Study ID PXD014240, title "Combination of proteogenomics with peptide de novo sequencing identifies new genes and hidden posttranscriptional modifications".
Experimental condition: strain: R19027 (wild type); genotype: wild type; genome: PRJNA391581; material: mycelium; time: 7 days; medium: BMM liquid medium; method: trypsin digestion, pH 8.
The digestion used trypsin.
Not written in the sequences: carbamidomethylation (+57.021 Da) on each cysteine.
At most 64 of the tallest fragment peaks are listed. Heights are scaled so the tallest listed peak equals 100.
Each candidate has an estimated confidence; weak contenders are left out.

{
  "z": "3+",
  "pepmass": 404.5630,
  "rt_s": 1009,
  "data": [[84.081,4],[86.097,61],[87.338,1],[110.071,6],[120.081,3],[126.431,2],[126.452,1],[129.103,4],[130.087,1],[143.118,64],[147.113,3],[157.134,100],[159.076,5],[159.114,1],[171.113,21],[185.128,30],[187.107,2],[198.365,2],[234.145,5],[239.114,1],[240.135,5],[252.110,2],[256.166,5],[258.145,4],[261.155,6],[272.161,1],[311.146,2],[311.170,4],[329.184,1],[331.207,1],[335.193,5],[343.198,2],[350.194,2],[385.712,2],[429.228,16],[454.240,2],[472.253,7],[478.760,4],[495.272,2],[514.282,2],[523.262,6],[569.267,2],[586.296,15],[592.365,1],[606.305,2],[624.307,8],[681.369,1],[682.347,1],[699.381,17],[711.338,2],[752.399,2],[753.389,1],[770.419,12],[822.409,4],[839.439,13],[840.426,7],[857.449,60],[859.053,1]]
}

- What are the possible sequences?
  1. AIAVSALNHTSK [confident, 99%]

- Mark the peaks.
  84.08 Imm-K-NH3, 86.10 Imm-L/I, 110.07 Imm-H, 129.10 y1-H2O, 130.09 y1-NH3, 143.12 internal AV-CO, 147.11 y1, 157.13 a2, 159.08 internal SA, 159.11 internal VS-CO, 171.11 internal AV, 185.13 b2, 187.11 internal VS, 234.15 y2, 239.11 internal HT, 240.14 internal AVS-H2O, 252.11 internal NH, 256.17 b3, 258.15 internal AVS, 272.16 internal SAL, 329.18 internal AVSA, 335.19 y3, 350.19 y6^2, 385.71 y7^2, 429.23 y8^2, 454.24 y4-H2O, 472.25 y4, 478.76 y9^2, 514.28 y10^2, 569.27 y5-NH3, 586.30 y5, 681.37 y6-H2O, 682.35 y6-NH3, 699.38 y6, 752.40 y7-H2O, 753.39 y7-NH3, 770.42 y7, 839.44 y8-H2O, 840.43 y8-NH3, 857.45 y8

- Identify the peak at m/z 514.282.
  The m/z 514.282 peak is y10^2, meaning the last 10 residues (AVSALNHTSK), charge 2+.

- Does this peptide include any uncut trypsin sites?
  No site was missed.

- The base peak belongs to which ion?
  m/z: 157.134 | Ion: a2 | Description: the first 2 residues (AI), charge 1+, minus CO